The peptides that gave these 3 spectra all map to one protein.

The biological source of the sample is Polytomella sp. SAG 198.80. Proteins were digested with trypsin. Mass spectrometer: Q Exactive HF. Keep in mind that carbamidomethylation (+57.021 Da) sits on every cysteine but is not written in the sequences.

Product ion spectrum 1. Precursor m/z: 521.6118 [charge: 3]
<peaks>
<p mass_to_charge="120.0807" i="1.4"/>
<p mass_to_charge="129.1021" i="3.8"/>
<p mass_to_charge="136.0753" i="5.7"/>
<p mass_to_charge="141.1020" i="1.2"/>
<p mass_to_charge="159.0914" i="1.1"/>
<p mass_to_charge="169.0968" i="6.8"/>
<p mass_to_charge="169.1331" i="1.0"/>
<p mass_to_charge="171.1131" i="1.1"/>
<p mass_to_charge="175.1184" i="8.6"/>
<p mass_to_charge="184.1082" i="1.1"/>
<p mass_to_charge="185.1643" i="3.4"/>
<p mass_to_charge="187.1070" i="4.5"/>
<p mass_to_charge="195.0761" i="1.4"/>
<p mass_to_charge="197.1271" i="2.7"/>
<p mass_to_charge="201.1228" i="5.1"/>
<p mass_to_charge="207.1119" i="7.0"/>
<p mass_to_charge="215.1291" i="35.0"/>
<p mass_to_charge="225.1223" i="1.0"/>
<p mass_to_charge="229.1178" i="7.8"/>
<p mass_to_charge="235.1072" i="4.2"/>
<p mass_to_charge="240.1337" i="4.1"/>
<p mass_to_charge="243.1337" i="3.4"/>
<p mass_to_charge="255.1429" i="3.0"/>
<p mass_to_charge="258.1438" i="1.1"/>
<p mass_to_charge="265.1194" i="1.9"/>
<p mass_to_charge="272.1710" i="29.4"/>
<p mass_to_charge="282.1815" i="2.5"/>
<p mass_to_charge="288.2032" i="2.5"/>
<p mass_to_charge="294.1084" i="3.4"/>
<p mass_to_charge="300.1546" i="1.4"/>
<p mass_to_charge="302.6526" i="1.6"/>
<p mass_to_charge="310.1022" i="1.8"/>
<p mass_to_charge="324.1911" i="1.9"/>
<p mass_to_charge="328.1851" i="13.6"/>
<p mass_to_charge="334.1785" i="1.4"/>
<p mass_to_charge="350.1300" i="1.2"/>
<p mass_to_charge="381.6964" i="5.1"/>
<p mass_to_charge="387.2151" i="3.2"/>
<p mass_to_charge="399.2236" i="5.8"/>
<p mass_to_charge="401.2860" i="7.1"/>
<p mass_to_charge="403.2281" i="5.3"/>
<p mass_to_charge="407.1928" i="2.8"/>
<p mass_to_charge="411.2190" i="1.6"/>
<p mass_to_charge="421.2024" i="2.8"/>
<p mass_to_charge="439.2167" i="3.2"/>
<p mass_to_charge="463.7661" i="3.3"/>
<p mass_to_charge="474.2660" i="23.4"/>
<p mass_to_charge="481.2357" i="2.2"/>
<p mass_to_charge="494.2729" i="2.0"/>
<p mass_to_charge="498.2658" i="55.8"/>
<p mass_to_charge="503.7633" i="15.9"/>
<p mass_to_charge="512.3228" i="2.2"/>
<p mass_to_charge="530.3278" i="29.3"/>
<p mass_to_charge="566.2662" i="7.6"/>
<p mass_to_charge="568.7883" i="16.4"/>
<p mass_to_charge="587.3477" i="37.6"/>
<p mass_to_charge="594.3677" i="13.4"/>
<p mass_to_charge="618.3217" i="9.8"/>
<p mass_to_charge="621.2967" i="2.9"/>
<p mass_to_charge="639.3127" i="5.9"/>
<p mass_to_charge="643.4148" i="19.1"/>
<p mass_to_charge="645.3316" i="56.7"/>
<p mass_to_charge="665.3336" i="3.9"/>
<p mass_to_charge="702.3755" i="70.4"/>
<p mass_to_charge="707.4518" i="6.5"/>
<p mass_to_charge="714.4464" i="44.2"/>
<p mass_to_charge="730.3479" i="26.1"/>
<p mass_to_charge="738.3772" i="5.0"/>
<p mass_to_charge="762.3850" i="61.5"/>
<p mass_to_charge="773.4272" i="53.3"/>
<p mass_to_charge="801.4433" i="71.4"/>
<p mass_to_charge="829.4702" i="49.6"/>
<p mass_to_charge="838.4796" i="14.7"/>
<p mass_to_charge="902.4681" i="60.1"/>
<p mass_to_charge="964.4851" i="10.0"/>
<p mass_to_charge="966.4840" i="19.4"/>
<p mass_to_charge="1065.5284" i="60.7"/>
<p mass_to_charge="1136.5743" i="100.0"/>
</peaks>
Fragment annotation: 175.1184 is y1 +R, 272.1710 is y2 +P, 498.2658 is y4 +PE, 645.3316 is y5 +F, 773.4272 is y6 +K, 387.2151 is y6^2, 902.4681 is y7 +E, 1065.5284 is y8 +Y, 1136.5743 is y9 +A, 568.7883 is y9^2, 618.3217 is y10^2 +V, 328.1851 is b3 +VDL, 255.1429 is y2-NH3, 481.2357 is y4-NH3, 187.1070 is a2, 171.1131 is internal VA, 201.1228 is internal DL-CO, 207.1119 is internal AY-CO, 229.1178 is internal DL, 235.1072 is internal AY, 240.1337 is internal EK-H2O, 258.1438 is internal EK, 399.2236 is internal DLVA, 120.0807 is imm(F), 136.0753 is imm(Y)
Putative peptide: VDLVAYEKFPEPR (0.99)

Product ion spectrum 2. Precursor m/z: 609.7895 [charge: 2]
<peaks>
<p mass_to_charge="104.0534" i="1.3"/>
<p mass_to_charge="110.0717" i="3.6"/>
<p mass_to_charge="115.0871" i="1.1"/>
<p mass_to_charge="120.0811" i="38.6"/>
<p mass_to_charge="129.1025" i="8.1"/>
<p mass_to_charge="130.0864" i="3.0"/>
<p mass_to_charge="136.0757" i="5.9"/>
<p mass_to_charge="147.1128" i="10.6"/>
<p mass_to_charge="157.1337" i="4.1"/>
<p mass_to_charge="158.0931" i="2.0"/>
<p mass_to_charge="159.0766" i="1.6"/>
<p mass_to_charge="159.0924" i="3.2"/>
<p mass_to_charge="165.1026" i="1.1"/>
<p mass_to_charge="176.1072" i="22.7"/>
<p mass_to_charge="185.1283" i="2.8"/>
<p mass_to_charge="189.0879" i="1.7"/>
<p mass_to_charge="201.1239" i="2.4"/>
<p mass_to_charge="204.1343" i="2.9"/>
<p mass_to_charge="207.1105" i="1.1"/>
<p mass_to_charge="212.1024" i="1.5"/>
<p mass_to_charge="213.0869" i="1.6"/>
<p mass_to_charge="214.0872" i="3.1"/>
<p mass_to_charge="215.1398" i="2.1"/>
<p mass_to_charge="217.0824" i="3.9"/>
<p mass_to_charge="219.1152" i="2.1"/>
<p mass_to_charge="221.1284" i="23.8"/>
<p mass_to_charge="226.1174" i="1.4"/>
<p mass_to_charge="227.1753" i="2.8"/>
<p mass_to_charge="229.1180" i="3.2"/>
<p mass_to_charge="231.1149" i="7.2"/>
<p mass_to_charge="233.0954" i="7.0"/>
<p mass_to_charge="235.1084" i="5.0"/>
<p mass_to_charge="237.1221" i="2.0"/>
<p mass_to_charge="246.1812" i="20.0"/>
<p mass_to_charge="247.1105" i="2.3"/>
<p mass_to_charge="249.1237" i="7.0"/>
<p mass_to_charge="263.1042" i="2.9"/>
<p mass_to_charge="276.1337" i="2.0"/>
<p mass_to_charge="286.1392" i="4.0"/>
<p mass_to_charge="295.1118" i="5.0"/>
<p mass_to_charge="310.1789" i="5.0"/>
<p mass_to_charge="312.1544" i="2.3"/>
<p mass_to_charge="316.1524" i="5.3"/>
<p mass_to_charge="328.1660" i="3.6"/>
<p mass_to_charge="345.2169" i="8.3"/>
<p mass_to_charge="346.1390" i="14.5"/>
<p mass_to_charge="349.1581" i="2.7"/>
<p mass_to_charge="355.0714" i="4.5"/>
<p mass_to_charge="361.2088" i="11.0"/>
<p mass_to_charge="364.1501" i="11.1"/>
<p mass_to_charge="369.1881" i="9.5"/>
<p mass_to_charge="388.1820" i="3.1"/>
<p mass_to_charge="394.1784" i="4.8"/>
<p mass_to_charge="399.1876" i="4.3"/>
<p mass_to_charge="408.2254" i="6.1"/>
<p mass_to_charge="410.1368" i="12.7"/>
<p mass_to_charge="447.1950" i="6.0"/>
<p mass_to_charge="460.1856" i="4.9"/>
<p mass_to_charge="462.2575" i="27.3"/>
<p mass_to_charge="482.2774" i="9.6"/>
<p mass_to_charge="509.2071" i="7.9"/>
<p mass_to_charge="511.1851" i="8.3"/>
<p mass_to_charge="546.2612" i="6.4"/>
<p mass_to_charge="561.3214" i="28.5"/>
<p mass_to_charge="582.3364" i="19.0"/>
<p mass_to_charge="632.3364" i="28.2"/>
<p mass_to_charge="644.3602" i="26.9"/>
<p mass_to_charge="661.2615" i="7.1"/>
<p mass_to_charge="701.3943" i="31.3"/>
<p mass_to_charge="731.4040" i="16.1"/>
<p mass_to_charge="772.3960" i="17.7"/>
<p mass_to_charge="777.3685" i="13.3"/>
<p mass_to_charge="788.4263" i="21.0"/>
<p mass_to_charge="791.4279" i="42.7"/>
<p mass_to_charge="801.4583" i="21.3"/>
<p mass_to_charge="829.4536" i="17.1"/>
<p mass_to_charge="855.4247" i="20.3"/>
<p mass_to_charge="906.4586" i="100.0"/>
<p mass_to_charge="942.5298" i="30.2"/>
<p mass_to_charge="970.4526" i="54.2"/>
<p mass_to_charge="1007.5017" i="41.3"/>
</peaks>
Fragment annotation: 147.1128 is y1 +K, 246.1812 is y2 +V, 361.2088 is y3 +D, 462.2575 is y4 +T, 561.3214 is y5 +V, 855.4247 is y7 +FM(+15.99), 970.4526 is y8 +D, 249.1237 is b2 +FT, 364.1501 is b3 +D, 129.1025 is y1-H2O, 130.0864 is y1-NH3, 644.3602 is y6-CH4SO, 791.4279 is y7-CH4SO, 906.4586 is y8-CH4SO, 1007.5017 is y9-CH4SO, 231.1149 is b2-H2O, 346.1390 is b3-H2O, 221.1284 is a2, 316.1524 is internal VTD, 394.1784 is internal FM(+15.99)V, 410.1368 is internal DFM(+15.99), 509.2071 is internal DFM(+15.99)V, 511.1851 is internal TDFM(+15.99), 104.0534 is imm(M), 120.0811 is imm(F)
Putative peptide: FTDFM(+15.99)VTDVK (0.99)

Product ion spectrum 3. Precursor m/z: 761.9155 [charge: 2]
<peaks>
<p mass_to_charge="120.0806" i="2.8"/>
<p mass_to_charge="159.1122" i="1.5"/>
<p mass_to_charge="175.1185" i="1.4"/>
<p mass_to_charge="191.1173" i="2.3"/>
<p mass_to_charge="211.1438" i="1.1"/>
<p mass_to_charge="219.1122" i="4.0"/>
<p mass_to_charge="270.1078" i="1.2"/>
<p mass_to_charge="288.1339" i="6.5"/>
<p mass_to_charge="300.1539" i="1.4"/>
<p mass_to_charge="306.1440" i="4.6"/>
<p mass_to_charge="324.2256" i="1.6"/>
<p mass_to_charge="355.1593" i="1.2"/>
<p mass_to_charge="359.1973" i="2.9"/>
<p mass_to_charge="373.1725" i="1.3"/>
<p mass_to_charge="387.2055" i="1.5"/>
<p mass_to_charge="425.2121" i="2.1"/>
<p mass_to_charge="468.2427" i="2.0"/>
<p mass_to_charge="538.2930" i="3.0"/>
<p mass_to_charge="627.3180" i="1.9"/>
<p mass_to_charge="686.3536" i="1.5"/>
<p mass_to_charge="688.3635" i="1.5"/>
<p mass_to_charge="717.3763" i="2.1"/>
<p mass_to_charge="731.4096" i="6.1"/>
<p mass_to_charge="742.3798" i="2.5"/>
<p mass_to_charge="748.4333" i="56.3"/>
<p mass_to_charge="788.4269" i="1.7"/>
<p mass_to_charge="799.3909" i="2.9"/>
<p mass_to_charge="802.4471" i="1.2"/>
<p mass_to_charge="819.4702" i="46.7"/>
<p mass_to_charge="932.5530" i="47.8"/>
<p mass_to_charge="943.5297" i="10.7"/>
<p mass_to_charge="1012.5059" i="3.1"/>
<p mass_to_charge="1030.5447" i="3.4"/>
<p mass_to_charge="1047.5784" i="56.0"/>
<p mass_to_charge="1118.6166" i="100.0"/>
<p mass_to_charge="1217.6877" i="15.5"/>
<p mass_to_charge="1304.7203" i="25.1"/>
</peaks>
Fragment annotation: 175.1185 is y1 +R, 425.2121 is y3 +YS, 538.2930 is y4 +L, 748.4333 is y6 +PL, 819.4702 is y7 +A, 932.5530 is y8 +L, 1047.5784 is y9 +D, 1118.6166 is y10 +A, 1217.6877 is y11 +V, 1304.7203 is y12 +S, 219.1122 is b2 +FA, 306.1440 is b3 +S, 731.4096 is y6-NH3, 802.4471 is y7-NH3, 1030.5447 is y9-NH3, 288.1339 is b3-H2O, 387.2055 is b4-H2O, 686.3536 is b7-H2O, 191.1173 is a2, 211.1438 is internal PL, 300.1539 is internal ADL, 324.2256 is internal PLL, 373.1725 is internal SVAD, 120.0806 is imm(F)
Putative peptide: FASVADLAPLLYSR (0.99)

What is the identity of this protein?
glycine--tRNA ligase (PPAR00522_LOCUS5943, A0A7S0YAM2, Polytomella parva).

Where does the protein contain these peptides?
FTDFMVTDVK (154-163), FASVADLAPLLYSR (322-335), VDLVAYEKFPEPR (436-448).

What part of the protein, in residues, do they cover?
37 of 505 residues (7%).